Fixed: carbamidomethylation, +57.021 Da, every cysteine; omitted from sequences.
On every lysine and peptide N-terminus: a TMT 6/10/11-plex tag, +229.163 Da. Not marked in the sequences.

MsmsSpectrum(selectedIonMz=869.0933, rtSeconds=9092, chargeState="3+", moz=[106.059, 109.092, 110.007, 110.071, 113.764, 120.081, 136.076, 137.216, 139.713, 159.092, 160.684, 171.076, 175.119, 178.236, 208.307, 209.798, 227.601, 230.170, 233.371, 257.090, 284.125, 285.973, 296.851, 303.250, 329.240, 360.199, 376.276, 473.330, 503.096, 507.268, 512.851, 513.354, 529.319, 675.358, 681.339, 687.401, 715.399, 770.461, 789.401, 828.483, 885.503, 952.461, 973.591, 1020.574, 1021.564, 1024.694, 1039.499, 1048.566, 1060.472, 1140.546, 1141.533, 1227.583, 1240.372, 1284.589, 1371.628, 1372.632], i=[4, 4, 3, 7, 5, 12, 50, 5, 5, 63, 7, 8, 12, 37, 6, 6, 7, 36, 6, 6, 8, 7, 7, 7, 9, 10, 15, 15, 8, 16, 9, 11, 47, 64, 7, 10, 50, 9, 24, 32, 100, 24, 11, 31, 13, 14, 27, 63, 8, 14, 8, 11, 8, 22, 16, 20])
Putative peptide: GLEWLGYWSGSTSYNPAFQGR
ID confidence: secure, 99%
PTMs: only the fixed ones | Precursor mass error: -0.8 ppm | Intensity explained: 72% | Backbone bonds with an ion: 16 of 20 | From protein: IgH variable region (A0A291NGX4) | Protein positions: 64-84 | Precursor neutral mass: 2604.258 Da
Labelled peaks:
ion	m/z
imm. F	120.081
imm. Y	136.076
imm. W	159.092
y1	175.119
tag ion	230.170
y3	360.199
y4	507.268
b3	529.319
y6	675.358
a4	687.401
b4	715.399
y7	789.401
b5	828.483
b6	885.503
y8	952.461
a7	1020.574
y9	1039.499
b7	1048.566
y10	1140.546
y11	1227.583
y12	1284.589
y13	1371.628
y13 isotope	1372.632

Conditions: This one is from Felis catus. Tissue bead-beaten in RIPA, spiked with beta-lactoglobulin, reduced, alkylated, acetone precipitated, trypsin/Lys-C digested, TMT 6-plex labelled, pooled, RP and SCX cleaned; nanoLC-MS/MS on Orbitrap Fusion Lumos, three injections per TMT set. Recorded for this sample: material: kidney medulla. For digestion, trypsin was used. Data were collected on Orbitrap Fusion Lumos.